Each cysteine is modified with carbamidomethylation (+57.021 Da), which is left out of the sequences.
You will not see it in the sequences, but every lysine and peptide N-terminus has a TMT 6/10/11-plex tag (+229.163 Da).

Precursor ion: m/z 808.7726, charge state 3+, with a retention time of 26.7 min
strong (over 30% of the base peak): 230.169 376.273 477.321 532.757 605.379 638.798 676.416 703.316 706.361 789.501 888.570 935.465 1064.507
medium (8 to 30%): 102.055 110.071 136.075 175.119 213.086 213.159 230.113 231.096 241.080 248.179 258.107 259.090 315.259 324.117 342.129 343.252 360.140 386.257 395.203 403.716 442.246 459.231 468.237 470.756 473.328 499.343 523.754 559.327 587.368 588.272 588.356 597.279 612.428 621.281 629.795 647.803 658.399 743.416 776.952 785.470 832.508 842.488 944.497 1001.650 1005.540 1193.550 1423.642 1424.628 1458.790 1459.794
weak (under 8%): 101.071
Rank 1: ISEM[Oxidation]TQEETEIVIAQTK
How sure: 99%
Next best: -
Modifications: oxidation on M4; Calculated mass: 2423.2871 Da; Precursor error: +3.7 ppm; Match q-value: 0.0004; Protein: Bromodomain containing 4 (BRD4, A0A8V0XER3); Location: 179-195; Observed mass: 2423.296 Da
Fragment ions: 101.071 [Imm-Q], 102.055 [Imm-E], 213.086 [ET-H2O internal], 213.159 [IV internal], 230.113 [TQ internal], 230.169 [whole tag], 231.096 [ET internal], 241.080 [EE-H2O internal], 258.107 [QE internal], 259.090 [EE internal], 315.259 [a1], 342.129 [EET-H2O internal], 343.252 [b1], 360.140 [EET internal], 376.273 [y1], 477.321 [y2], 559.327 [b3], 587.368 [y3-H2O], 588.356 [y3-NH3], 605.379 [y3], 658.399 [y4-H2O], 676.416 [y4], 706.361 [b4], 789.501 [y5], 888.570 [y6], 935.465 [b6], 1001.650 [y7], 1064.507 [b7], 1193.550 [b8], 1423.642 [b10]

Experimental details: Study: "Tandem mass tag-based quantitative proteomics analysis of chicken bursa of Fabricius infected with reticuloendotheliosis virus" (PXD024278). The biological source of the sample is Gallus gallus. Experimental condition: strain: specific-pathogen-free chicken; material: bursa of Fabricius; fraction: 5. The digesting enzyme was trypsin. Instrument: Q Exactive Plus, HCD.